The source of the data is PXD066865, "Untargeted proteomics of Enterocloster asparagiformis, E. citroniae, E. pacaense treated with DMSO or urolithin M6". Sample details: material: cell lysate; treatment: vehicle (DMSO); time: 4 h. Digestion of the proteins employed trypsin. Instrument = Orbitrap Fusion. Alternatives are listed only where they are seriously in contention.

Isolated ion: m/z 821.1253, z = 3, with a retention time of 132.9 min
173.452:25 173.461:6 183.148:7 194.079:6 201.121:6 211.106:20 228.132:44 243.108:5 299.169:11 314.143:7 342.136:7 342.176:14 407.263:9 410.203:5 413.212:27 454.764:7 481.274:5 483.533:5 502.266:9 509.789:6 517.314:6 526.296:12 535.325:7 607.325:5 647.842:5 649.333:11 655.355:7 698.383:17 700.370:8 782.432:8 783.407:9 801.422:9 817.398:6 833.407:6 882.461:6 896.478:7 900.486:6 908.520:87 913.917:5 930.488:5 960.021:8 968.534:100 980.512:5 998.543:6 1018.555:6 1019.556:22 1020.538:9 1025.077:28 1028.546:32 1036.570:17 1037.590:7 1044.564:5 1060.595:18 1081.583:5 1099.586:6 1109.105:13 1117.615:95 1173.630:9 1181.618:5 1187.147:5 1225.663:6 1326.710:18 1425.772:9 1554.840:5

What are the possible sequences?
VQNAIPLRGFETVQPIYQFLK
Posterior probability: 99%
Could also be: n/a

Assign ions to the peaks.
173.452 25 n/a
173.461 6 n/a
183.148 7 n/a
194.079 6 n/a
201.121 6 int TV
211.106 20 b2-NH3
228.132 44 b2
243.108 5 int QN
299.169 11 int NAI
314.143 7 int QNA
342.136 7 n/a
342.176 14 b3
407.263 9 y3
410.203 5 n/a
413.212 27 b4
454.764 7 y7^2
481.274 5 n/a
483.533 5 n/a
502.266 9 int QPIY
509.789 6 n/a
517.314 6 y4-H2O
526.296 12 b5
535.325 7 y4
607.325 5 n/a
647.842 5 n/a
649.333 11 int PIYQF
655.355 7 n/a
698.383 17 y5
700.370 8 int PLRGFE
782.432 8 n/a
783.407 9 n/a
801.422 9 n/a
817.398 6 n/a
833.407 6 n/a
882.461 6 n/a
896.478 7 n/a
900.486 6 n/a
908.520 87 y7
913.917 5 n/a
930.488 5 n/a
960.021 8 y16-NH3^2
968.534 100 y16^2
980.512 5 n/a
998.543 6 n/a
1018.555 6 n/a
1019.556 22 y8-NH3
1020.538 9 n/a
1025.077 28 y17^2
1028.546 32 n/a
1036.570 17 y8
1037.590 7 n/a
1044.564 5 n/a
1060.595 18 y18^2
1081.583 5 n/a
1099.586 6 n/a
1109.105 13 y19-NH3^2
1117.615 95 y19^2
1173.630 9 n/a
1181.618 5 n/a
1187.147 5 n/a
1225.663 6 b11
1326.710 18 b12
1425.772 9 b13
1554.840 5 n/a

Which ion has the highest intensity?
The signal at m/z 968.534 corresponds to y16^2, namely the last 16 residues (PLRGFETVQPIYQFLK), charge 2+.

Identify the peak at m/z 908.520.
What appears at m/z 908.520 is y7, namely the last 7 residues (PIYQFLK), charge 1+.